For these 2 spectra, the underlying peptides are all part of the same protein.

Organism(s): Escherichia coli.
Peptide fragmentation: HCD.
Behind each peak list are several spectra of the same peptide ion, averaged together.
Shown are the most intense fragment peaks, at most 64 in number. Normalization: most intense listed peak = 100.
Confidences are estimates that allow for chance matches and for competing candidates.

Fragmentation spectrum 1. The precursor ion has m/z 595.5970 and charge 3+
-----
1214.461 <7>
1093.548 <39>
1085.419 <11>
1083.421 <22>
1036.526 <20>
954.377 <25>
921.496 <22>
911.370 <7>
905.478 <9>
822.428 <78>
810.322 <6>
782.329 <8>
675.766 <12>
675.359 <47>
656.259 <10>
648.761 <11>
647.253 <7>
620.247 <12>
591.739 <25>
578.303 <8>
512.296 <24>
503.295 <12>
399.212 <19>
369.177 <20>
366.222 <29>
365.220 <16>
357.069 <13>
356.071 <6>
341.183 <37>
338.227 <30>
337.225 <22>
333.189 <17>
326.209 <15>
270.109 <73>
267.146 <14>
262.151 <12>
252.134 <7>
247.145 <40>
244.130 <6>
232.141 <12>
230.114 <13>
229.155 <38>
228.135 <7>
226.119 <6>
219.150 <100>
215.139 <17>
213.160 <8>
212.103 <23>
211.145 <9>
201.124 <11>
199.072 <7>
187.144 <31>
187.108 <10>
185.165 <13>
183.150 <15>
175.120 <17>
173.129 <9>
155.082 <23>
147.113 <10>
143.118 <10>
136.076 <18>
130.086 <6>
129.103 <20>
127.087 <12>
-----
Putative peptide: FVIGGPMGDC[Glutathione]GLTGR
Confidence: 99%
Interpreted peaks: 175.120 y1 | 212.103 GGP internal | 219.150 a2 | 228.135 IGG internal | 232.141 y2 | 247.145 b2 | 333.189 y3 | 503.295 y5 | 647.253 y10-H2O²⁺ | 656.259 y10²⁺ | 675.766 y11-H2O²⁺ | 911.370 y6 | 1083.421 y8 | 1214.461 y9

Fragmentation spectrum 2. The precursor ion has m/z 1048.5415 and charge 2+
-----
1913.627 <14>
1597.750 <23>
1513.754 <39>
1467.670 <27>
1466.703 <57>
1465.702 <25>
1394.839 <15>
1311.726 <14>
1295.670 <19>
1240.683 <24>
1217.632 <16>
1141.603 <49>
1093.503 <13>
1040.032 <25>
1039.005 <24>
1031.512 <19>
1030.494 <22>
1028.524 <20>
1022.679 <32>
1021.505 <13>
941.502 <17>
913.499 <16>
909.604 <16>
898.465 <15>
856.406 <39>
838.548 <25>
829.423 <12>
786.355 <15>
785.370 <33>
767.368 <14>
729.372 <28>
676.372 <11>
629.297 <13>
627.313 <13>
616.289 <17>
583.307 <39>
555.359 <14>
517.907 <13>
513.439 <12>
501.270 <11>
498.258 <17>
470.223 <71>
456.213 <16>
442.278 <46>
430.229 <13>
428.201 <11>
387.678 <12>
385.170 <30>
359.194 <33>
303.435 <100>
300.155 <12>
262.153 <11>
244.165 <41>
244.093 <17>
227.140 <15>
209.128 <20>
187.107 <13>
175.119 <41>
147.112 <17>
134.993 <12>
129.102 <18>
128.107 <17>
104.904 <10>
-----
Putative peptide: [Acetyl]-IADQISDAVLDAILEQDPK
Confidence: 99%
Interpreted peaks: 128.107 a1 | 129.102 y1-H2O | 147.112 y1 | 209.128 b2-H2O | 227.140 b2 | 244.165 y2 | 300.155 LDA internal | 359.194 y3 | 470.223 b4 | 583.307 b5 | 616.289 y5 | 729.372 y6 | 767.368 b7-H2O | 785.370 b7 | 856.406 b8 | 913.499 y8 | 1028.524 y9 | 1040.032 parent-NH3²⁺ | 1141.603 y10 | 1240.683 y11 | 1311.726 y12 | 1513.754 y14

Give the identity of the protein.
S-adenosylmethionine synthase (metK, P0A817).

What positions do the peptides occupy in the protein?
IADQISDAVLDAILEQDPK (19-37), FVIGGPMGDCGLTGR (231-245).

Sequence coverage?
The peptides cover 34 of the 384 residues, i.e. 9%.